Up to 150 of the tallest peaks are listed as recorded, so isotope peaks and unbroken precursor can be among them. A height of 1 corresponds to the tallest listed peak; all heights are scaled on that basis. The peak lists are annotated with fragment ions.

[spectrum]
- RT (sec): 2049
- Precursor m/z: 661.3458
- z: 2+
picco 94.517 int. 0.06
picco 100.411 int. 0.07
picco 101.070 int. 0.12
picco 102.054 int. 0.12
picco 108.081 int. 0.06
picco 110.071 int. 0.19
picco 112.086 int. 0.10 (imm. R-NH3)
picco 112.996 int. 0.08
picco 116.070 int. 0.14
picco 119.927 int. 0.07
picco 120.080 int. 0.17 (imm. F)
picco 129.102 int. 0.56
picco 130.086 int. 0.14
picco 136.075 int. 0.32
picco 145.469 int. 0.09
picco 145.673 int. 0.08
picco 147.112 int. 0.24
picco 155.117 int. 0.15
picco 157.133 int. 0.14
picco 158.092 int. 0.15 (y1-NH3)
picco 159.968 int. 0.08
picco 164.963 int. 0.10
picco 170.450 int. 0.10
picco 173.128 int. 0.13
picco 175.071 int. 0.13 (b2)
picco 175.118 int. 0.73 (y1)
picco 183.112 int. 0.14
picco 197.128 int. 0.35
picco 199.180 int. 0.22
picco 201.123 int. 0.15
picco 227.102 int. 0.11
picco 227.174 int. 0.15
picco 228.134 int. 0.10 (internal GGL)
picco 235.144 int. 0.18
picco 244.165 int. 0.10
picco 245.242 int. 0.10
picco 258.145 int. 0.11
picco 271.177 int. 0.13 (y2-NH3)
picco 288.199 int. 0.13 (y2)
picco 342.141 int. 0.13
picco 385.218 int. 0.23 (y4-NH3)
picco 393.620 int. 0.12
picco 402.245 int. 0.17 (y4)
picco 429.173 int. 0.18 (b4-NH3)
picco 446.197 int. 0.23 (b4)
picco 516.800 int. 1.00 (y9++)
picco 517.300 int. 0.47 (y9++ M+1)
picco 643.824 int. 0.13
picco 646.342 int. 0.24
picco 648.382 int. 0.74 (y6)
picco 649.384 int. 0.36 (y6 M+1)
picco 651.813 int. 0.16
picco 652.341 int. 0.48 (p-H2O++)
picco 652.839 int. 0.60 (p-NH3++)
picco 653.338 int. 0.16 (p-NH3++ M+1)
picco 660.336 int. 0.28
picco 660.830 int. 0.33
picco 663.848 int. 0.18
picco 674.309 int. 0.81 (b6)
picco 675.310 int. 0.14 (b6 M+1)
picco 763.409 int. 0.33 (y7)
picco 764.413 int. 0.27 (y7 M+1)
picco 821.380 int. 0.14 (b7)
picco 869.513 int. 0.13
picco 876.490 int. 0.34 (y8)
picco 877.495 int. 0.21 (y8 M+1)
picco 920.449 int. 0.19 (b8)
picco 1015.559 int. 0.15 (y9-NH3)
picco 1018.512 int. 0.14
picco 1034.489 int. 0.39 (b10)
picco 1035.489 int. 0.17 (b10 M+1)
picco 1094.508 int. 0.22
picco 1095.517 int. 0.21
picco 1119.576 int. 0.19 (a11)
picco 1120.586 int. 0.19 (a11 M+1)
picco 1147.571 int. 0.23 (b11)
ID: SSDRIDFVGGLR
Estimated confidence: 99%
Modified residues: none; Formula: C56H92N18O19; Intensity explained: 59%; Cleavages seen: 9 of 11; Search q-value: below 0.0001; Residues whose order the peaks leave open: none

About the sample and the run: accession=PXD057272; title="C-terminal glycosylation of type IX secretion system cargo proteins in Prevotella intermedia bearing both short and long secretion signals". Origin (species): Prevotella intermedia ATCC 25611 = DSM 20706. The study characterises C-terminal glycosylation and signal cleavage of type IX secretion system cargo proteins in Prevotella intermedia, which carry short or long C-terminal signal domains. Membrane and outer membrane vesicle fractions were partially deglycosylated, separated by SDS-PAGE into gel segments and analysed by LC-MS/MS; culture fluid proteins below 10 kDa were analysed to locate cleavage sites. Recorded for this sample: strain: ATCC 25611; medium: brain-heart infusion and tryptic soy broth with hemin, vitamin K and cysteine; time: 24 h growth. Digestion of the proteins employed trypsin. Source instrument: Orbitrap Fusion Lumos.